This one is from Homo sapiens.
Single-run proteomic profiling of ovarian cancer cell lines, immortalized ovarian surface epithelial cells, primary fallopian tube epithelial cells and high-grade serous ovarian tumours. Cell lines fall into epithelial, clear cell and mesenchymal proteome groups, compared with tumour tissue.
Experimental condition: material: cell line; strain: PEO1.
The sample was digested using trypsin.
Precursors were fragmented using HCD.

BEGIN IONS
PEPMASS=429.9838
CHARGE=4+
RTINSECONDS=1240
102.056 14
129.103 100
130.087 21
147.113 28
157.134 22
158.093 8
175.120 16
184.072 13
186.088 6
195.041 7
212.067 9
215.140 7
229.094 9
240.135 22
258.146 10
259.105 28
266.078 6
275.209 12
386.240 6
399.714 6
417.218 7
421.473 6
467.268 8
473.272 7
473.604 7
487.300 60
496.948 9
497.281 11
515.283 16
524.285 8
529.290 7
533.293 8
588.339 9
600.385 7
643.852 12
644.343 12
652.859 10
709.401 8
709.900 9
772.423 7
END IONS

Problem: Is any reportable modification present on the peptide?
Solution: No.

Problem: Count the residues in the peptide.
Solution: Number of residues: 14.

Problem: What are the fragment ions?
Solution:
ion	m/z
imm. E	102.056
y1-H2O	129.103
y1-NH3	130.087
y1	147.113
b2-NH3	212.067
b2	229.094
y4-H2O²⁺	258.146
y2	275.209
y3-H2O	386.240
y11³⁺	473.272
y11³⁺ isotope	473.604
y12³⁺	496.948
y12³⁺ isotope	497.281
y4-H2O	515.283
y8²⁺	524.285
y4	533.293
y9²⁺	588.339
y10-H2O²⁺	643.852
y10-NH3²⁺	644.343
y10²⁺	652.859
y11²⁺	709.401
y11²⁺ isotope	709.900
y6-H2O	772.423

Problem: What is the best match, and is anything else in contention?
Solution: NNALEKEKEKEEKK
Probability correct: 0.99

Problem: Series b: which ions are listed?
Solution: b2.

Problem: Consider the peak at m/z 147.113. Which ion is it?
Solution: The peak at m/z 147.113 is assigned to y1, which represents the last residue (K), charge 1+.